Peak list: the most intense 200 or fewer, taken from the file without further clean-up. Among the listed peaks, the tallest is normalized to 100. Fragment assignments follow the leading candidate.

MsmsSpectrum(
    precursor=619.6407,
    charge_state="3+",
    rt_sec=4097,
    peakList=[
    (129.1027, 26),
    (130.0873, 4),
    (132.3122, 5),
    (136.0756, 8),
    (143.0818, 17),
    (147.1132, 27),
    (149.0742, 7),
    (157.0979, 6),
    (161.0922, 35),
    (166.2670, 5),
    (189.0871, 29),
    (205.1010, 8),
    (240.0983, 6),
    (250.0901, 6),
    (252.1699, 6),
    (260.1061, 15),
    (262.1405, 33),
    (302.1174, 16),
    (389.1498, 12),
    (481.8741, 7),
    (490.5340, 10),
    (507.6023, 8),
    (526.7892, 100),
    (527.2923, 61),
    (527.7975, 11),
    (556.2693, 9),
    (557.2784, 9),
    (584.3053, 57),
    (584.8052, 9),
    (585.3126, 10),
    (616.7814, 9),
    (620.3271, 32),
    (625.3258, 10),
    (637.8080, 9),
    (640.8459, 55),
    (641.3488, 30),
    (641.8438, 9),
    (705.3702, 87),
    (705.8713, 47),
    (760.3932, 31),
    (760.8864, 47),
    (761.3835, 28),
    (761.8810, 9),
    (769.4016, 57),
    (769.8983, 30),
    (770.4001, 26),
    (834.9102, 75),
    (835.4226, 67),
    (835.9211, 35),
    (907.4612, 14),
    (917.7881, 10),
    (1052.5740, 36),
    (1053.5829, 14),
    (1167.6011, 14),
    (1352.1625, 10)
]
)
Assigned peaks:
526.7892  y9++
705.3702  y12++
834.9102  y14++
527.2923  y9++ isotope
584.3053  y10++
769.4016  y13++
640.8459  y11++
760.8864  y13-NH3++
705.8713  y12++ isotope
1052.5740  y9
161.0922  a2
262.1405  y2
760.3932  y13-H2O++
769.8983  y13++ isotope
641.3488  y11++ isotope
189.0871  b2
761.3835  y13-NH3++ isotope
147.1132  y1
770.4001  y13++ 2nd isotope
129.1027  y1-H2O
302.1174  b3-H2O
260.1061  MQ internal
1053.5829  y9 isotope
1167.6011  y10
389.1498  MQE internal
527.7975  y9++ 2nd isotope
625.3258  y5
584.8052  y10++ isotope
761.8810  y13-NH3++ 2nd isotope
136.0756  immonium Y
130.0873  y1-NH3
Candidate: STMQELN(deam)SRLASYLDK
Confidence in the match: 0.99
Runners-up: none found
Mods: deamidation on N7; Error: +0.9 ppm; Backbone bonds with an ion: 9 of 15; Source protein: Keratin, type I cytoskeletal 9 (KRT9, P35527); Protein positions: 155-170; Order not shown by the fragments: S1-T2, S8-A11, S12-L14

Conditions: The sample material stems from Homo sapiens. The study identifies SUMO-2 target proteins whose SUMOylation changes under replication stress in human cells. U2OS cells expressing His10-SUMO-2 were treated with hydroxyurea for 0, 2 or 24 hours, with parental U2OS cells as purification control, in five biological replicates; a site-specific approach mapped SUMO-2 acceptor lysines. Sample conditions: strain: U2OS; extract: His10-SUMO-2 conjugate purification (denaturing). Cleavage enzyme: trypsin. Fragmented using HCD.